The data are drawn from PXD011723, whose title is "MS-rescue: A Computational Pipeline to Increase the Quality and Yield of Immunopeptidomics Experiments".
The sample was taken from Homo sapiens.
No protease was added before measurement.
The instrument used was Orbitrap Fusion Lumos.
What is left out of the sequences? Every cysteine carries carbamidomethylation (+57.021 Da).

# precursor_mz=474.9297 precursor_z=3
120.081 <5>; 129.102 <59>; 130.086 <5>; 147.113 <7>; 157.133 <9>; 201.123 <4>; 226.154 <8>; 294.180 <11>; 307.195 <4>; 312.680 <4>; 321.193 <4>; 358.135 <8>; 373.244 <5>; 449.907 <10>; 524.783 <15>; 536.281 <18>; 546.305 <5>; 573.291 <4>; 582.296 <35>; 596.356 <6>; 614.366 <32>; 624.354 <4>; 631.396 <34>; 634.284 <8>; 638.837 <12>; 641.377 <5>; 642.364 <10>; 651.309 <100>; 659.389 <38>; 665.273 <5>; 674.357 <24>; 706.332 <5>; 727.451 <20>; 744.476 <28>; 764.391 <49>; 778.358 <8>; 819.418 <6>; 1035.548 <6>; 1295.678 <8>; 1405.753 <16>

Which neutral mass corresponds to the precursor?
The m/z less the proton mass (1.00728), all multiplied by 3, is 1421.767 Da.

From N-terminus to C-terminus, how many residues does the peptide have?
Length: 12 residues.

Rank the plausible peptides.
KMKGTLIDNQFK
Confidence: high
Lower-ranked matches: none in contention

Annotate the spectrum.
  651.309 y5
  129.102 y1-H2O
  764.391 y6
  659.389 b6
  631.396 a6
  536.281 y4
  638.837 b11^2
  294.180 y2
  642.364 b6-NH3
  634.284 y5-NH3
  358.135 internal-DNQ
  147.113 y1
  1035.548 y9
  120.081 immonium F
  546.305 b5
  130.086 y1-NH3
  641.377 b6-H2O
  321.193 b6-H2O^2

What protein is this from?
STING ER exit protein (STEEP1, Q9H5V9), residues 211 to 222.

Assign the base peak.
That peak, m/z 651.309, is y5: the last 5 residues (DNQFK), charge 1+.

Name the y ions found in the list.
y1, y2, y4, y5, y6 and y9.